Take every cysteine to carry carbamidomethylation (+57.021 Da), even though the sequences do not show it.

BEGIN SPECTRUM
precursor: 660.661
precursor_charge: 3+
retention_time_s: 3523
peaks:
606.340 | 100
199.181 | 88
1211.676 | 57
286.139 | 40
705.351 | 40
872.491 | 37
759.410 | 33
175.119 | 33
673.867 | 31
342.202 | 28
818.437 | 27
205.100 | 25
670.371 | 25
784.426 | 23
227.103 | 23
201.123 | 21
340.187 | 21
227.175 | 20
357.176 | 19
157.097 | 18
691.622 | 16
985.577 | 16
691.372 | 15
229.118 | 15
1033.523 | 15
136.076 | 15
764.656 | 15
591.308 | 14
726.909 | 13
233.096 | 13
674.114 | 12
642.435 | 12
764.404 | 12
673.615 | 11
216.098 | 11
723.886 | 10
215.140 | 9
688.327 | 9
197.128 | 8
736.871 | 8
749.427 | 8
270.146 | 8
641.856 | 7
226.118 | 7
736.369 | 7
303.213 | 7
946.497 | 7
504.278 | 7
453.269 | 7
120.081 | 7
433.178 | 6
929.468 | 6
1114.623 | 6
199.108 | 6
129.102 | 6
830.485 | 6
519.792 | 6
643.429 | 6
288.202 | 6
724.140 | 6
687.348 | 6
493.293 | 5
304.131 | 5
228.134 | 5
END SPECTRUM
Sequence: TMAELNSSLSQLNSTVER, 0.99
Modifications: none
Chemical formula: C80H138N24O32S
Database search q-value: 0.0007
Neutral mass: 1978.961 Da
Stretches of unproven order: T1-M2, L5-L9, T15-E17
Fragment matches:
mz,ion
175.119,y1
504.278,y4
591.308,y5
705.351,y6
818.437,y7
946.497,y8
1033.523,y9
233.096,b2
304.131,b3
433.178,b4
687.348,y6-H2O
688.327,y6-NH3
205.100,a2

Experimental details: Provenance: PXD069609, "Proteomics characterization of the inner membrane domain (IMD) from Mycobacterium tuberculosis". Sample source (organism): Mycobacterium tuberculosis TBR27. Recorded for this sample: material: inner membrane domain fraction; medium: Middlebrook 7H9 with OADC. The proteins were cleaved with trypsin. The instrument in this experiment was Q Exactive.